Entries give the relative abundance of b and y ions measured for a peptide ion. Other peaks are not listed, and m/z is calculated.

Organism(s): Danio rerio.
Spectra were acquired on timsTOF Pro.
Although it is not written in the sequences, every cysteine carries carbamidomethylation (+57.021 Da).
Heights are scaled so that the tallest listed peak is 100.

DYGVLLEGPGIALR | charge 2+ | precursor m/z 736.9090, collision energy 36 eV
279.098: 65 = b2;
336.119: 46 = b3;
359.240: 85 = y3;
435.187: 100 = b4;
472.324: 88 = y4;
529.346: 51 = y5;
548.271: 16 = b5;
626.398: 13 = y6;
661.356: 65 = b6;
683.420: 38 = y7;
790.398: 91 = b7;
812.462: 13 = y8;
847.420: 57 = b8;
925.547: 61 = y9;
1001.494: 29 = b10;
1038.631: 91 = y10;
1137.699: 52 = y11;
1194.720: 29 = y12

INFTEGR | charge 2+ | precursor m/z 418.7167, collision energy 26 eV
228.134: 47 = b2;
232.140: 33 = y2;
361.183: 66 = y3;
462.231: 100 = y4;
609.299: 88 = y5;
662.314: 47 = b6;
723.342: 61 = y6

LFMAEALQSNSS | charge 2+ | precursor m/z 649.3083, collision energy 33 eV
261.160: 90 = b2;
307.125: 100 = y3;
392.200: 71 = b3;
394.157: 15 = y4;
463.237: 79 = b4;
522.215: 44 = y5;
592.280: 60 = b5;
635.299: 35 = y6;
663.317: 63 = b6;
706.337: 16 = y7;
776.401: 32 = b7;
835.379: 71 = y8;
904.460: 34 = b8;
906.416: 42 = y9;
991.492: 55 = b9;
1037.457: 15 = y10

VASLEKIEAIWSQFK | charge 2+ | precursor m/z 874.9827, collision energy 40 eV
258.145: 100 = b3;
294.181: 53 = y2;
371.229: 57 = b4;
422.240: 97 = y3;
500.271: 69 = b5;
509.272: 71 = y4;
628.366: 57 = b6;
695.351: 79 = y5;
741.451: 69 = b7;
808.435: 10 = y6;
870.493: 98 = b8;
879.472: 37 = y7;
941.530: 42 = b9;
1008.515: 95 = y8;
1054.614: 50 = b10;
1121.599: 43 = y9;
1240.694: 23 = b11;
1249.694: 22 = y10;
1327.726: 34 = b12;
1378.737: 10 = y11;
1455.784: 13 = b13;
1491.821: 60 = y12

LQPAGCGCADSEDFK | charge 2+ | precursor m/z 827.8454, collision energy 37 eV
242.150: 68 = b2;
294.181: 76 = y2;
339.203: 93 = b3;
409.208: 83 = y3;
410.240: 59 = b4;
538.251: 41 = y4;
625.283: 47 = y5;
627.292: 51 = b6;
684.313: 100 = b7;
740.310: 97 = y6;
811.347: 92 = y7;
844.344: 15 = b8;
915.381: 80 = b9;
1028.399: 39 = y9;
1188.430: 59 = y10;
1245.451: 15 = y11;
1246.483: 93 = b12;
1413.541: 90 = y13